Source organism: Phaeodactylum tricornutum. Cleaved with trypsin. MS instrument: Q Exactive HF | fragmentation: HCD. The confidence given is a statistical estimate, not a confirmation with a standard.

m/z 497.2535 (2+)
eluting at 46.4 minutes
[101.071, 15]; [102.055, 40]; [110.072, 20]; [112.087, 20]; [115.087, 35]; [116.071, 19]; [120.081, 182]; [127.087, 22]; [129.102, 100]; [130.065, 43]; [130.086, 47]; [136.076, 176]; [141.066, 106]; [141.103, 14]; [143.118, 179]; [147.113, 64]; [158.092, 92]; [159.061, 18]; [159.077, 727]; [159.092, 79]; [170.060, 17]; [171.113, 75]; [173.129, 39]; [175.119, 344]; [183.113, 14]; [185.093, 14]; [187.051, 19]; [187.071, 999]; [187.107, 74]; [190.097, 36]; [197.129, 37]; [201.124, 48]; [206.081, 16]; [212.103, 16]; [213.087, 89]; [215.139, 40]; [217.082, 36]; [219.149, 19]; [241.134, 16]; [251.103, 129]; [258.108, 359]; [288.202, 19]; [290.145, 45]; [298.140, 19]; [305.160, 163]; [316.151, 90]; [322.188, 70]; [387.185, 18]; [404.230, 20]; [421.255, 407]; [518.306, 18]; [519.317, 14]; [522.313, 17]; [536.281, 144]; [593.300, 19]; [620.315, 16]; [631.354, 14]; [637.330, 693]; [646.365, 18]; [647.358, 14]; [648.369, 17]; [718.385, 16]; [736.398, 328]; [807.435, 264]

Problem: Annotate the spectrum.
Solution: [(175.119, "y1 +R"), (322.188, "y2 +F"), (421.255, "y3 +V"), (536.281, "y4 +D"), (637.330, "y5 +T"), (736.398, "y6 +V"), (807.435, "y7 +A"), (187.071, "b2 +DA"), (258.108, "b3 +A"), (158.092, "y1-NH3"), (305.160, "y2-NH3"), (718.385, "y6-H2O"), (159.077, "a2"), (143.118, "internal AV-CO"), (171.113, "internal AV"), (173.129, "internal VT-CO"), (183.113, "internal VT-H2O"), (201.124, "internal VT"), (217.082, "internal TD"), (298.140, "internal VTD-H2O"), (316.151, "internal VTD"), (387.185, "internal AVTD"), (112.087, "immonium R-NH3"), (120.081, "immonium F")]

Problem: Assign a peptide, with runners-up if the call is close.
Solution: DAAVTDVFR 0.99

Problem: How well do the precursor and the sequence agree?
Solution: Calculated m/z: 497.2536; error: -0.3 ppm.

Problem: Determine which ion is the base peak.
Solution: m/z 187.071, ion b2, the first 2 residues (DA), charge 1+.